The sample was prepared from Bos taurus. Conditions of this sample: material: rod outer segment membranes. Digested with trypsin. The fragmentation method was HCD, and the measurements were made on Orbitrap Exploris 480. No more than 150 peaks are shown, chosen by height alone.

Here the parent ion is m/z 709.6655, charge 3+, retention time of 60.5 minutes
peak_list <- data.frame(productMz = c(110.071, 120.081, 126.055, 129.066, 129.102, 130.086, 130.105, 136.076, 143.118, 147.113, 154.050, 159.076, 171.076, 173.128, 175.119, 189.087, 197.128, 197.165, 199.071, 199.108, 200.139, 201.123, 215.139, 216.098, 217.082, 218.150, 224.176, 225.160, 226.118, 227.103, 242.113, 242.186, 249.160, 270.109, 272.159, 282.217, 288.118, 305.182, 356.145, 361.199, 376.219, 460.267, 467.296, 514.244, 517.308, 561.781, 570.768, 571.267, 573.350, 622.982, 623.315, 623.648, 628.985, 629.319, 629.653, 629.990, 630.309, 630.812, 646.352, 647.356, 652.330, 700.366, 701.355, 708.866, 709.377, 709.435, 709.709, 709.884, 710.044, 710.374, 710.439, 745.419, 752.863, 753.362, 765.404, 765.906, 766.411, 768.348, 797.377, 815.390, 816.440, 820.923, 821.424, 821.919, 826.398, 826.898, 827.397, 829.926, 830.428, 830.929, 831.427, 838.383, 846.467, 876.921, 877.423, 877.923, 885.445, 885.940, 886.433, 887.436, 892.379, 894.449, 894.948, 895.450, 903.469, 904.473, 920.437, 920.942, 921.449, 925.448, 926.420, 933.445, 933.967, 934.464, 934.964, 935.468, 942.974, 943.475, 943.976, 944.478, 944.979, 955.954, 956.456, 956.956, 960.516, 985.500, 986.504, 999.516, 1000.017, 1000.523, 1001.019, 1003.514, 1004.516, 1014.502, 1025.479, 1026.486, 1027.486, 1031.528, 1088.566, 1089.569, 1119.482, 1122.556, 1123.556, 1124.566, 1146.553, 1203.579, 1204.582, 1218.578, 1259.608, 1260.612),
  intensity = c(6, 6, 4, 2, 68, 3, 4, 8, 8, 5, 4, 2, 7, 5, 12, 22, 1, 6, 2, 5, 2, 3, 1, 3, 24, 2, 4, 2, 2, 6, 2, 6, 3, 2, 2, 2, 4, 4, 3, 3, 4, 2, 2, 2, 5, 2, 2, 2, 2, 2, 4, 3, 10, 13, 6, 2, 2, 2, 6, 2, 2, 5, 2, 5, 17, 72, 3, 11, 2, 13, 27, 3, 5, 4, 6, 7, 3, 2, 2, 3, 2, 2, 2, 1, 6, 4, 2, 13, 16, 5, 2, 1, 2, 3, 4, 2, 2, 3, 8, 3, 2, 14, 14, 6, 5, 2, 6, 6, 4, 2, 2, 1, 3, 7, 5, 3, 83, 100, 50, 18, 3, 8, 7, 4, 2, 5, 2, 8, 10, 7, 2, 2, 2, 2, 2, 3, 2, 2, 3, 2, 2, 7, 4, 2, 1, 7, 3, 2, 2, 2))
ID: SEASTFSASHHVAYFEASAK
ID confidence: 99%
Mods: none
Theoretical neutral mass: 2125.9705 Da
Matched intensity: 26%
Bond coverage: 15 of 19
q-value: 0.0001
Protein match: RAS related (RRAS, Q2TBH2)
Protein positions: 155-174
Organism: Bos taurus
Order not fixed by the main ion series: S1-E2, S7-S9, F15-E16
Peak annotations: y1 (147.113) | y2 (218.150) | y3 (305.182) | y4 (376.219) | y6 (652.330) | y7 (815.390) | y8 (886.433) | y9 (985.500) | y10 (1122.556) | y10(2+) (561.781) | y11 (1259.608) | y11(2+) (630.309) | y14(2+) (752.863) | y15(2+) (826.398) | y16(2+) (876.921) | y17(2+) (920.437) | y18(2+) (955.954) | b2 (217.082) | b3 (288.118) | y1-H2O (129.102) | y1-NH3 (130.086) | y2-H2O (200.139) | y2-NH3 (201.123) | y7-H2O (797.377) | b2-H2O (199.071) | b3-H2O (270.109) | a2 (189.087) | immonium H (110.071) | immonium F (120.081) | immonium Y (136.076) | y1-H2O isotope (130.105) | y11(2+) isotope (630.812) | y14(2+) isotope (753.362) | y15(2+) isotope (826.898) | y15(2+) 2nd isotope (827.397) | y16(2+) isotope (877.423) | y16(2+) 2nd isotope (877.923) | y8 isotope (887.436) | y17(2+) isotope (920.942) | y17(2+) 2nd isotope (921.449) | y18(2+) isotope (956.456) | y18(2+) 2nd isotope (956.956) | y9 isotope (986.504) | y10 isotope (1123.556) | y10 2nd isotope (1124.566) | y11 isotope (1260.612)